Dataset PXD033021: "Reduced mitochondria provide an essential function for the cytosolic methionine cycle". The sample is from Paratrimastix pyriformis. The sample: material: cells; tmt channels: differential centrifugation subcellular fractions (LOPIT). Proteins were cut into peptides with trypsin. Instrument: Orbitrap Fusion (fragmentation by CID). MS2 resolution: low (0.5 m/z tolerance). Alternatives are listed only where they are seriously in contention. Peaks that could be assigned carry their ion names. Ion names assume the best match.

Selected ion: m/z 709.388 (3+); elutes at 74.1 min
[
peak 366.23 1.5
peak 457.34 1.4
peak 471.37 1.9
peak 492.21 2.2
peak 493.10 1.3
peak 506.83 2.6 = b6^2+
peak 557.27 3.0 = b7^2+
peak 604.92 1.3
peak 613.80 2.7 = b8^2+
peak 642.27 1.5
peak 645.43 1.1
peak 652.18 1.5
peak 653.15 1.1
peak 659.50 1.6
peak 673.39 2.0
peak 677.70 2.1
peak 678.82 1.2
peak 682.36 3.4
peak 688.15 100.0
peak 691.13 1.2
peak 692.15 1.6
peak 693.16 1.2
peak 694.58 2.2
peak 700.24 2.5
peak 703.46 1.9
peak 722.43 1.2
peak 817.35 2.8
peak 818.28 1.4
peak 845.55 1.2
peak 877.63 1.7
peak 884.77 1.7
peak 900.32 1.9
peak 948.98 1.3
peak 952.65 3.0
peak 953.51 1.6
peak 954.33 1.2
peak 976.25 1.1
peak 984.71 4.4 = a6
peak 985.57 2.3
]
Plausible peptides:
  [+229.1629]-SGK[+229.1629]PIATIGC[+57.0215]M[+15.9949]YPTR (probable, 90%)
Mods: a TMT 6/10/11-plex tag on the N-terminus, a TMT 6/10/11-plex tag on K3, carbamidomethylation on C10 and oxidation on M11
Formula: C87[13C]8H158N22[15N]2O26S2
Calculated monoisotopic mass: 2125.1430 Da
Matched intensity: 7%
Order not shown by the fragments: S1-A6, G9-R15